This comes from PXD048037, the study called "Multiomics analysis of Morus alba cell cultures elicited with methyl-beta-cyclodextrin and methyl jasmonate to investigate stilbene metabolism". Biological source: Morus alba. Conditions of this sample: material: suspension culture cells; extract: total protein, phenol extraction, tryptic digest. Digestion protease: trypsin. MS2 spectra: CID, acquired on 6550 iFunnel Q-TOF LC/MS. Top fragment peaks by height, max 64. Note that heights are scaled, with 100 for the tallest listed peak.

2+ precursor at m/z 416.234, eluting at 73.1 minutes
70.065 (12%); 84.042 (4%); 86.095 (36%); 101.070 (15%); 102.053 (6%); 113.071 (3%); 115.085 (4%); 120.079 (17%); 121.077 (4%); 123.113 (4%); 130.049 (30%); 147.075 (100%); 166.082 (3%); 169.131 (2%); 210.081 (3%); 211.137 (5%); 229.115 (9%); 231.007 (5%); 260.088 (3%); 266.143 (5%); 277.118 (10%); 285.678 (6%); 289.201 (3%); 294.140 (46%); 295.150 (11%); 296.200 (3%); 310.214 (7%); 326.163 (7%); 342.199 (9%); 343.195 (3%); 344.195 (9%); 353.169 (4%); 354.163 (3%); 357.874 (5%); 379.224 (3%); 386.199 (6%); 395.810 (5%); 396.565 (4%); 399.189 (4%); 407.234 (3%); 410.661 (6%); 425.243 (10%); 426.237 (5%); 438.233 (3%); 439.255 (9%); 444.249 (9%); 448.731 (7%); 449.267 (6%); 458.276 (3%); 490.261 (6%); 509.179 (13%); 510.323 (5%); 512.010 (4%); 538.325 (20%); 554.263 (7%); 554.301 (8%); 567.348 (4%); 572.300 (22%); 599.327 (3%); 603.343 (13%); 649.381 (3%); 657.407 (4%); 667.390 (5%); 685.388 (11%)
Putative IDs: {"IDLPVFQ": "fairly confident"}
Modifications: none | Molecular formula: C40H62N8O11 | Cleavages seen: 5 of 6 | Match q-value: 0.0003 | Source protein: glutaminase (L484_007670, W9RH61) | Location: 245-251 | Neutral mass: 830.453 Da
Assigned peaks: imm. P 70.07, imm. Q-17 84.04, imm. L/I 86.10, imm. Q 101.07, imm. F 120.08, y1-17 130.05, y1 147.08, b2 229.12, y2-17 277.12, y2 294.14, b3 342.20, int PVF 344.20, parent-18^2 407.23, b4 439.26, y4 490.26, a5 510.32, b5 538.33, y5 603.34, b6-18 667.39, b6 685.39